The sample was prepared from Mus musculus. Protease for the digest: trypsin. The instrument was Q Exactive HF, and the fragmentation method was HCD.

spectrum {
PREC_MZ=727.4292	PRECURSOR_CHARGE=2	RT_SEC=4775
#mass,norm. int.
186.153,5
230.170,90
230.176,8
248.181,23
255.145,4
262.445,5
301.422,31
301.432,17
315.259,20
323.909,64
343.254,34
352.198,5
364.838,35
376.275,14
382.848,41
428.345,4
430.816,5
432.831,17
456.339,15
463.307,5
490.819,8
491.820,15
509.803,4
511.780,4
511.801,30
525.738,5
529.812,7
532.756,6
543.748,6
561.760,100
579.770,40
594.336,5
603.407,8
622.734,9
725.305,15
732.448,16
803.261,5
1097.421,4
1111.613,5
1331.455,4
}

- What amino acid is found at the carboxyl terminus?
  It is lysine (K).

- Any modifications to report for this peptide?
  Yes, it is modified: a TMT 6/10/11-plex tag on the N-terminus and a TMT 6/10/11-plex tag on K8.

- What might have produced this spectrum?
  - [+229.1629]-LLFEMQSK[+229.1629]	0.98

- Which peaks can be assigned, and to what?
  376.275 is y(1), 463.307 is y(2), 343.254 is b(1), 456.339 is b(2), 603.407 is b(3), 732.448 is b(4), 315.259 is a(1), 428.345 is a(2), 230.170 is cleaved tag

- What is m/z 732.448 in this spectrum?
  The annotation at m/z 732.448 is b(4), which stands for the first 4 residues (LLFE), charge 1+.